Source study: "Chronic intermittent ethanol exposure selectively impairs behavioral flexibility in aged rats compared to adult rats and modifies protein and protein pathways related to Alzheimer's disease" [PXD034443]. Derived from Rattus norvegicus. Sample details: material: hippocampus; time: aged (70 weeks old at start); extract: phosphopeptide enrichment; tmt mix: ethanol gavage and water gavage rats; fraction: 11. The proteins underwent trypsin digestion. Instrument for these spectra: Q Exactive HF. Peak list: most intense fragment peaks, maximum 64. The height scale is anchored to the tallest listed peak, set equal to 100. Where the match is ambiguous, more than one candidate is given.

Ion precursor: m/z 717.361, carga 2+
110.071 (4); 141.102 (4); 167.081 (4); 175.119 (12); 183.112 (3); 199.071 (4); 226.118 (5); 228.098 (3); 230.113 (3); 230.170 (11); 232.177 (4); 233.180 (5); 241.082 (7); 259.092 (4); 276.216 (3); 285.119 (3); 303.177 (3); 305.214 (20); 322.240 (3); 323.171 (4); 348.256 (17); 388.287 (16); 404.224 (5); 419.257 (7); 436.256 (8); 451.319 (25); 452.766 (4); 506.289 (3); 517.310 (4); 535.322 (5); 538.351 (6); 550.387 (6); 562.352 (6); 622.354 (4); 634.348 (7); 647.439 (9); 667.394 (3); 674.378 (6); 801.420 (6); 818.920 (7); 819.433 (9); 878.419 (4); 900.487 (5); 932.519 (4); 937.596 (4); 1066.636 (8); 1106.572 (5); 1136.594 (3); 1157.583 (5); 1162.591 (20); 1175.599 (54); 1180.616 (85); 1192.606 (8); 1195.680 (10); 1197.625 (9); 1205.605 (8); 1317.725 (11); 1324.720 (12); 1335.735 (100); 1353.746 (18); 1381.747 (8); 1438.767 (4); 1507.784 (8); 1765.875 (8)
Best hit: [TMTpro]-MVSQS[Phospho]ITQR
ID confidence: 90%
Mods: a TMTpro tag on the N-terminus and phosphorylation on S5; Chemical formula: C50[13C]7H102N15[15N]2O21PS; Bonds covered: 7 of 8; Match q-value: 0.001; From protein: Histamine H3 receptor (Hrh3, Q9QYN8); Position in protein: 339-347; Organism: Rattus norvegicus; Order not fixed by the main ion series: Q4-S5
Explained peaks:
110.071 (4) = unassigned; 141.102 (4) = unassigned; 167.081 (4) = unassigned; 175.119 (12) = y1; 183.112 (3) = unassigned; 199.071 (4) = unassigned; 226.118 (5) = unassigned; 228.098 (3) = unassigned; 230.113 (3) = unassigned; 230.170 (11) = unassigned; 232.177 (4) = unassigned; 233.180 (5) = unassigned; 241.082 (7) = unassigned; 259.092 (4) = unassigned; 276.216 (3) = unassigned; 285.119 (3) = unassigned; 303.177 (3) = y2; 305.214 (20) = cleaved tag; 322.240 (3) = unassigned; 323.171 (4) = unassigned; 348.256 (17) = unassigned; 388.287 (16) = unassigned; 404.224 (5) = y3; 419.257 (7) = unassigned; 436.256 (8) = b1; 451.319 (25) = unassigned; 452.766 (4) = unassigned; 506.289 (3) = unassigned; 517.310 (4) = y4; 535.322 (5) = b2; 538.351 (6) = unassigned; 550.387 (6) = unassigned; 562.352 (6) = unassigned; 622.354 (4) = b3; 634.348 (7) = unassigned; 647.439 (9) = unassigned; 667.394 (3) = unassigned; 674.378 (6) = unassigned; 801.420 (6) = y7-98; 818.920 (7) = unassigned; 819.433 (9) = b5-98; 878.419 (4) = unassigned; 900.487 (5) = y8-98; 932.519 (4) = b6-98; 937.596 (4) = unassigned; 1066.636 (8) = unassigned; 1106.572 (5) = unassigned; 1136.594 (3) = unassigned; 1157.583 (5) = unassigned; 1162.591 (20) = unassigned; 1175.599 (54) = unassigned; 1180.616 (85) = unassigned; 1192.606 (8) = unassigned; 1195.680 (10) = unassigned; 1197.625 (9) = unassigned; 1205.605 (8) = unassigned; 1317.725 (11) = unassigned; 1324.720 (12) = unassigned; 1335.735 (100) = unassigned; 1353.746 (18) = unassigned; 1381.747 (8) = unassigned; 1438.767 (4) = unassigned; 1507.784 (8) = unassigned; 1765.875 (8) = unassigned